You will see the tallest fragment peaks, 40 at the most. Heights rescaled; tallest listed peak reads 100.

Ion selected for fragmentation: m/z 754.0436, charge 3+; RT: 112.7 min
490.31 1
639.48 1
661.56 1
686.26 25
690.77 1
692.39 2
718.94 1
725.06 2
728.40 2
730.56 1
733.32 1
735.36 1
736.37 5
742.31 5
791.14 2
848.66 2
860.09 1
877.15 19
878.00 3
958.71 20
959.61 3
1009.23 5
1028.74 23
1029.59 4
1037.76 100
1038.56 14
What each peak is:
y(14)++ 791.14
y(16)++ 877.15
y(17)++ 958.71
y(18)++ 1009.23
y(19)++ 1037.76
y(19)-H2O++ 1028.74
y(19)-H2O+++ 686.26
Best hit: SVGTYGDAEVEAIQKFAEAFK [90%]
PTMs: none | Molecular formula: C102H154N24O34 | Monoisotopic mass: 2259.1059 Da | Matched intensity: 79% | Cleavages seen: 5 of 20 | Protein match: Chalcone-flavonone isomerase family protein (KIW84_066406, A0A9D5ADT0) | Measured neutral mass: 2259.109 Da | Residues the ladder does not order: S1-V2, G6-D7, A8-K21

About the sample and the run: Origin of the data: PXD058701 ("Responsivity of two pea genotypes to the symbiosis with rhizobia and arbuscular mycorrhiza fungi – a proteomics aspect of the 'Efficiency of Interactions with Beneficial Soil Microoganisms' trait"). Origin (species): Lathyrus oleraceus. Recorded for this sample: strain: k-3358 (low responsive); material: root; treatment: non-inoculated control; time: 4 weeks growth; medium: non-sterile soil. The digesting enzyme was trypsin. Mass spectrometer: LTQ Orbitrap. Fragmentation method: CID. The fragment scans are low resolution (about ±0.5 m/z).